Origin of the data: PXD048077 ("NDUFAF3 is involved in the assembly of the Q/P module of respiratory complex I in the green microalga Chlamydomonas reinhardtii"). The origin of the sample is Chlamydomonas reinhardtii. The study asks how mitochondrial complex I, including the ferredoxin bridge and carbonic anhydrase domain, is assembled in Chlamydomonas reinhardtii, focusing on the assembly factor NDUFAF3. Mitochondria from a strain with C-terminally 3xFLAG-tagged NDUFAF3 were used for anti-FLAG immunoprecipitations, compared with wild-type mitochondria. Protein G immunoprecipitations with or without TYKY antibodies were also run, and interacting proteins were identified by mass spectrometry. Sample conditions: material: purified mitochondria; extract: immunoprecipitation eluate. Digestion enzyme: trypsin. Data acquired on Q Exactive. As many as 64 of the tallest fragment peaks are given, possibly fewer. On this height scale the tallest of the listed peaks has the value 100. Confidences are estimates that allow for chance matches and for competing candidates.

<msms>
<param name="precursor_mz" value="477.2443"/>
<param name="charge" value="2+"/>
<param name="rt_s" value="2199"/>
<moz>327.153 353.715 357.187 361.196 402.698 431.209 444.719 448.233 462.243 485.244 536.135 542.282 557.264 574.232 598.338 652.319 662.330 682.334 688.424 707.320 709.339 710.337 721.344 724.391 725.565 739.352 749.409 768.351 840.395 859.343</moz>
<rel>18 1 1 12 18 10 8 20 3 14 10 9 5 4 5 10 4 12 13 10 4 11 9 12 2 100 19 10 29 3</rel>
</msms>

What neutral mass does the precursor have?
952.474 Da = 2 × (m/z − 1.00728).

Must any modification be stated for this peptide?
No, there is none to report.

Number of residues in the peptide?
It has 8 residues.

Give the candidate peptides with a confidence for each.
{"LTSGFSWR": "almost certain"}

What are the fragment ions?
y2 361.196
y3 448.233
y5 652.319
y6 739.352
y7 840.395
y3-NH3 431.209
y6-H2O 721.344

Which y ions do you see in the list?
y2, y3, y5, y6 and y7.

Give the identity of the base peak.
m/z: 739.352 | Ion: y6 | Description: the last 6 residues (SGFSWR), charge 1+